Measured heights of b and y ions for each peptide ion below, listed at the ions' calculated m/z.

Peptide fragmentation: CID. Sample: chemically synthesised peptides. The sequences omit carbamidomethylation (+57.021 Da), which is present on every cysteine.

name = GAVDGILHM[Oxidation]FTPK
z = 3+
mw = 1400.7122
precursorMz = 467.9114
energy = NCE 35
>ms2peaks
147.113   3 [y1]
173.110   2 [y3++]
228.134   46 [b3]
244.166   12 [y2]
320.162   11 [y5++]
343.161   28 [b4]
345.213   6 [y3]
382.208   10 [b8++]
388.692   24 [y6++]
400.183   6 [b5]
445.234   63 [y7++]
455.726   16 [b9++]
492.282   5 [y4]
501.776   16 [y8++]
513.267   13 [b6]
529.260   10 [b10++]
530.286   200 [y9++]
579.784   71 [b11++]
587.800   699 [y10++]
626.351   6 [b7]
628.311   57 [b12++]
637.334   1000 [y11++]
639.317   12 [y5]
672.853   2 [y12++]
763.410   5 [b8]
776.376   2 [y6]
889.460   2 [y7]
END

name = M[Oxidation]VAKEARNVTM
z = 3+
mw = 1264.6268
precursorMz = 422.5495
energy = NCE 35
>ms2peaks
150.058   62 [y1]
223.625   2 [b4++]
247.111   14 [b2]
251.106   31 [y2]
288.147   2 [b5++]
310.663   1 [y5++]
318.148   10 [b3]
323.665   4 [b6++]
346.181   6 [y6++]
350.174   33 [y3]
401.716   307 [b7++]
410.703   13 [y7++]
446.243   1 [b4]
458.737   15 [b8++]
464.217   2 [y4]
474.750   3 [y8++]
510.269   83 [y9++]
558.795   1000 [b10++]
575.286   9 [b5]
620.318   2 [y5]
646.323   1 [b6]
691.356   1 [y6]
802.424   1 [b7]
820.398   1 [y7]
916.467   1 [b8]
END

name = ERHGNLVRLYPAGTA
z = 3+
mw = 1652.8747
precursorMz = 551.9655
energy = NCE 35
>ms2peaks
191.103   29 [y2]
212.109   4 [b3++]
248.124   22 [y3]
286.151   8 [b2]
297.641   9 [b5++]
319.161   5 [y4]
354.183   31 [b6++]
403.717   33 [b7++]
416.214   151 [y5]
423.210   12 [b3]
424.735   29 [y8++]
474.269   15 [y9++]
481.768   75 [b8++]
530.811   131 [y10++]
538.310   94 [b9++]
579.277   20 [y6]
594.274   6 [b5]
616.343   11 [y12++]
619.841   722 [b10++]
668.368   43 [b11++]
692.361   17 [y7]
703.886   1000 [b12++]
707.358   56 [b6]
732.397   634 [b13++]
782.921   411 [b14++]
806.427   4 [b7]
848.462   12 [y8]
947.531   5 [y9]
962.528   1 [b8]
END

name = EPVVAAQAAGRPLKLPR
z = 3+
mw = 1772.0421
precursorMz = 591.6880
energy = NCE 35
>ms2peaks
175.119   2 [y1]
193.132   1 [y3++]
227.103   2 [b2]
257.179   3 [y4++]
272.172   8 [y2]
326.171   5 [b3]
362.247   58 [y6++]
385.256   12 [y3]
425.239   7 [b4]
440.298   43 [y7++]
468.809   136 [y8++]
496.277   9 [b5]
504.327   96 [y9++]
513.351   16 [y4]
525.788   15 [b11++]
539.846   169 [y10++]
567.314   10 [b6]
574.315   19 [b12++]
603.875   400 [y11++]
626.435   41 [y5]
630.857   41 [b13++]
639.394   820 [y12++]
674.912   1000 [y13++]
694.904   6 [b14++]
695.372   5 [b7]
723.488   118 [y6]
724.446   394 [y14++]
751.446   2 [b15++]
766.409   11 [b8]
773.981   199 [y15++]
822.507   5 [y16++]
837.446   3 [b9]
879.589   1 [y7]
894.468   2 [b10]
1007.647   1 [y9]
1050.569   2 [b11]
END

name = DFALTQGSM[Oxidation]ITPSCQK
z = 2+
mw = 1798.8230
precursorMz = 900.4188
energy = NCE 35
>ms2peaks
263.103   7 [b2]
275.171   8 [y2]
334.140   36 [b3]
435.202   31 [y3]
447.224   28 [b4]
522.234   23 [y4]
534.247   5 [y9++]
548.271   37 [b5]
562.757   2 [y10++]
619.287   1000 [y5]
676.330   40 [b6]
677.310   58 [y12++]
720.334   325 [y6]
733.352   52 [b7]
769.371   118 [y14++]
820.384   40 [b8]
833.419   103 [y7]
967.419   71 [b9]
980.454   48 [y8]
1067.486   53 [y9]
1080.503   172 [b10]
1124.507   170 [y10]
1181.551   472 [b11]
1252.566   68 [y11]
1278.604   15 [b12]
1353.614   92 [y12]
1365.635   34 [b13]
1466.698   8 [y13]
1525.666   18 [b14]
1537.735   1 [y14]
1653.725   16 [b15]
END

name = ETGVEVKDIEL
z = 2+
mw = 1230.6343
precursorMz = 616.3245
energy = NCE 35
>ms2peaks
231.098   32 [b2]
261.145   122 [y2]
288.119   20 [b3]
309.179   1 [y5++]
372.200   11 [b7++]
374.229   14 [y3]
387.187   108 [b4]
423.234   6 [y7++]
472.769   72 [y8++]
486.256   377 [b9++]
489.255   19 [y4]
501.279   33 [y9++]
516.230   120 [b5]
550.777   1000 [b10++]
615.298   1 [b6]
617.350   1 [y5]
716.419   302 [y6]
743.393   29 [b7]
845.461   555 [y7]
858.420   50 [b8]
944.530   27 [y8]
971.504   506 [b9]
1001.551   186 [y9]
1100.547   316 [b10]
1102.599   16 [y10]
END

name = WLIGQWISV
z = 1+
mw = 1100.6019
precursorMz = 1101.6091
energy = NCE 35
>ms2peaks
300.171   1 [b2]
318.202   1 [y3]
413.255   61 [b3]
470.276   29 [b4]
504.282   30 [y4]
598.335   303 [b5]
632.340   25 [y5]
689.362   53 [y6]
784.414   632 [b6]
802.446   198 [y7]
897.498   1000 [b7]
915.530   20 [y8]
984.530   638 [b8]
END

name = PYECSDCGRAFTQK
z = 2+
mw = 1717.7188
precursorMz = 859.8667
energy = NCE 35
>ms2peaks
261.123   53 [b2]
275.171   50 [y2]
376.219   81 [y3]
390.166   104 [b3]
404.227   22 [y7++]
484.243   142 [y8++]
523.287   96 [y4]
550.197   345 [b4]
563.208   22 [b9++]
594.325   297 [y5]
598.727   216 [b10++]
637.229   110 [b5]
665.287   144 [y11++]
672.261   206 [b11++]
729.809   545 [y12++]
750.426   206 [y6]
752.256   1000 [b6]
807.447   71 [y7]
811.340   420 [y13++]
967.478   693 [y8]
1082.505   93 [y9]
1125.409   65 [b9]
1169.537   70 [y10]
1196.446   151 [b10]
1329.567   147 [y11]
1343.514   129 [b11]
1444.562   201 [b12]
1458.610   73 [y12]
1572.621   31 [b13]
END

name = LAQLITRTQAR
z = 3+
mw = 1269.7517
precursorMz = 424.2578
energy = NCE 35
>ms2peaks
175.119   9 [y1]
185.128   84 [b2]
246.156   9 [y2]
313.187   55 [b3]
316.185   26 [y5++]
366.709   89 [y6++]
374.215   8 [y3]
398.756   21 [b7++]
423.251   1 [y7++]
426.271   1 [b4]
449.279   3 [b8++]
475.262   24 [y4]
479.793   297 [y8++]
513.309   9 [b9++]
539.355   14 [b5]
543.823   1000 [y9++]
548.827   2 [b10++]
579.341   260 [y10++]
631.363   1 [y5]
640.403   5 [b6]
732.411   1 [y6]
796.504   1 [b7]
897.552   1 [b8]
END

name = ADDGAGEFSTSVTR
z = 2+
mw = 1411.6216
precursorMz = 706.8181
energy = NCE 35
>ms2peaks
276.167   164 [y2]
302.098   33 [b3]
359.120   50 [b4]
375.235   87 [y3]
399.211   8 [y7++]
430.157   211 [b5]
462.267   234 [y4]
487.178   65 [b6]
492.243   7 [y9++]
527.762   39 [y10++]
556.273   75 [y11++]
563.315   245 [y5]
613.786   243 [y12++]
616.221   314 [b7]
650.347   613 [y6]
671.299   75 [y13++]
763.289   276 [b8]
797.415   964 [y7]
850.321   88 [b9]
926.458   211 [y8]
951.369   87 [b10]
983.479   1000 [y9]
1038.401   36 [b11]
1054.516   127 [y10]
1111.538   97 [y11]
1137.469   69 [b12]
1226.565   17 [y12]
1238.517   53 [b13]
1341.592   2 [y13]
END

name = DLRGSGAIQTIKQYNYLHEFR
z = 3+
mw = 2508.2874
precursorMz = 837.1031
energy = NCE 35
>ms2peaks
265.140   6 [b5++]
294.648   31 [y4++]
322.187   455 [y2]
329.169   1 [b7++]
351.190   39 [y5++]
385.219   117 [b3]
442.241   59 [b4]
449.741   54 [b9++]
451.230   203 [y3]
489.743   73 [y7++]
500.265   207 [b10++]
529.273   71 [b5]
571.275   122 [y8++]
586.294   77 [b6]
588.289   542 [y4]
620.854   79 [b12++]
635.304   226 [y9++]
657.331   381 [b7]
684.883   296 [b13++]
699.352   541 [y10++]
701.373   431 [y5]
755.894   330 [y11++]
766.415   304 [b14++]
770.416   685 [b8]
806.418   195 [y12++]
823.436   313 [b15++]
864.436   493 [y6]
870.447   185 [y13++]
898.474   388 [b9]
904.968   109 [b16++]
926.989   123 [y14++]
961.510   291 [b17++]
962.507   127 [y15++]
978.479   592 [y7]
991.018   54 [y16++]
999.522   569 [b10]
1030.040   563 [b18++]
1034.534   133 [y17++]
1063.045   371 [y18++]
1094.561   1000 [b19++]
1112.606   841 [b11]
1141.095   73 [y19++]
1141.542   972 [y8]
1168.095   209 [b20++]
1197.637   35 [y20++]
1240.701   323 [b12]
1269.601   978 [y9]
1368.759   45 [b13]
1397.696   387 [y10]
1510.780   15 [y11]
1531.823   4 [b14]
1611.828   25 [y12]
1645.866   7 [b15]
1739.886   3 [y13]
1808.929   9 [b16]
1922.013   2 [b17]
END